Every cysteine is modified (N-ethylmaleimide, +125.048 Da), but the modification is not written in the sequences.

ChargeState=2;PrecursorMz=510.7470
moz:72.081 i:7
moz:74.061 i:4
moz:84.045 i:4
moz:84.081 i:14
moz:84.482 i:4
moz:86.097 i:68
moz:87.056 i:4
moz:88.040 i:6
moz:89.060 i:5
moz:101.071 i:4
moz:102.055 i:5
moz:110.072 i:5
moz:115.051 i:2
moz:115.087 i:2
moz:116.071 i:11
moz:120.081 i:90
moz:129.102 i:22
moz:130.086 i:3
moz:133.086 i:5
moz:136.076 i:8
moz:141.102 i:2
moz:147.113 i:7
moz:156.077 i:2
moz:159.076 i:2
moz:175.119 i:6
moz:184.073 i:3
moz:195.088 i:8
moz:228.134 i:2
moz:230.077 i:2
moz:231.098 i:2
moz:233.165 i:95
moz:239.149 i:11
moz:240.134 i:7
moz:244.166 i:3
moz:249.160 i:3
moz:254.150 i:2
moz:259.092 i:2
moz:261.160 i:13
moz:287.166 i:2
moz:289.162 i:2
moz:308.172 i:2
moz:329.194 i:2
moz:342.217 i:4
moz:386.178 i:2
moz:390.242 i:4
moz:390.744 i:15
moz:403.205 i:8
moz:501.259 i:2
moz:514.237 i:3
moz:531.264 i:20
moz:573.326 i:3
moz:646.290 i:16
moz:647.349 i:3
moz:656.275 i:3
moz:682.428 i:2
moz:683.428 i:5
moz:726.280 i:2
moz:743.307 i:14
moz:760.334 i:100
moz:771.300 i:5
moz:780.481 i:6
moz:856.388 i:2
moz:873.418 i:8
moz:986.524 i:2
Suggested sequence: FINDQNNR
Conf.: 0.99
Close rivals: none close
Monoisotopic mass: 1019.4785 Da | Precursor error: +1.0 ppm | Bonds covered: 7 of 7 | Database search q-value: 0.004 | Species: Caenorhabditis elegans | Observed mass: 1019.479 Da
Assigned peaks:
84.045: Imm-Q-17
86.097: Imm-L/I
87.056: Imm-N
88.040: Imm-D
101.071: Imm-Q
120.081: Imm-F
175.119: y1
228.134: internal IN
230.077: internal ND
233.165: a2
261.160: b2
289.162: y2
386.178: y3-17
403.205: y3
514.237: y4-17
531.264: y4
646.290: y5
743.307: y6-17
760.334: y6
856.388: y7-17
873.418: y7

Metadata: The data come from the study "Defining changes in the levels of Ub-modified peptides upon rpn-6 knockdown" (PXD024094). The sample was taken from Caenorhabditis elegans. Sample details: material: whole worms; genotype: wild type; time: day 5 of adulthood; extract: diGly (K-ε-GG) peptide enrichment; treatment: vector RNAi (control). Enzyme used for proteolysis: trypsin. Fragmentation: HCD; instrument: Q Exactive HF.